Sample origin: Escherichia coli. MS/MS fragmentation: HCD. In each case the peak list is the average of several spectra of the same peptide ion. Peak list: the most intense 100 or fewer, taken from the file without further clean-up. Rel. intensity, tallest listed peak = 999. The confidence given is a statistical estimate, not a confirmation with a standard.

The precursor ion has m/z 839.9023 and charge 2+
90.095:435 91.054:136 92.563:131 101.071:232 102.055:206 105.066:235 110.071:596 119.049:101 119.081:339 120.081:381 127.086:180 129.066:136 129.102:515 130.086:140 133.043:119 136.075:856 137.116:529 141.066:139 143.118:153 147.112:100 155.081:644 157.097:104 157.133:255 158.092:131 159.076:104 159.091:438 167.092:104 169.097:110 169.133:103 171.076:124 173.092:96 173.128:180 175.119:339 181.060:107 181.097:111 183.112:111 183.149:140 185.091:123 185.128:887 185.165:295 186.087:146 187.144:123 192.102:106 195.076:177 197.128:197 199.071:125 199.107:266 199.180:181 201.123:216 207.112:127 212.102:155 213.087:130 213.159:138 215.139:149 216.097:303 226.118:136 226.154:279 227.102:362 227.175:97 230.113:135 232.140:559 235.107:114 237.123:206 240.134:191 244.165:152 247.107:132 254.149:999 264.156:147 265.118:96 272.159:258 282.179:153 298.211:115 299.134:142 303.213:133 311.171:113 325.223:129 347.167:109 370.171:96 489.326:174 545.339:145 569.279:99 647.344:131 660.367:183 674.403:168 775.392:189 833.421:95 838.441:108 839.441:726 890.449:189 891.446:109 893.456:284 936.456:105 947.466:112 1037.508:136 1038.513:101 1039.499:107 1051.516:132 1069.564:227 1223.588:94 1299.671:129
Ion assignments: 101.071 [immonium Q], 102.055 [immonium E], 120.081 [immonium F], 158.092 [y1-NH3], 159.091 [immonium W], 175.119 [y1], 212.102 [b2-H2O], 213.087 [b2-NH3], 230.113 [b2], 303.213 [y2], 647.344 [y5], 833.421 [y6], 890.449 [y7], 891.446 [y7 M+1], 1037.508 [y8], 1038.513 [y8 M+1], 1223.588 [y9]
Putative peptide: TQPEWFGWSQEKR (strong)
PTMs: none
Chemical formula: C77H107N21O22
Calculated monoisotopic mass: 1677.7900 Da
Protein match: Periplasmic oligopeptide-binding protein OppA (oppA, P23843)
Taxon: Escherichia coli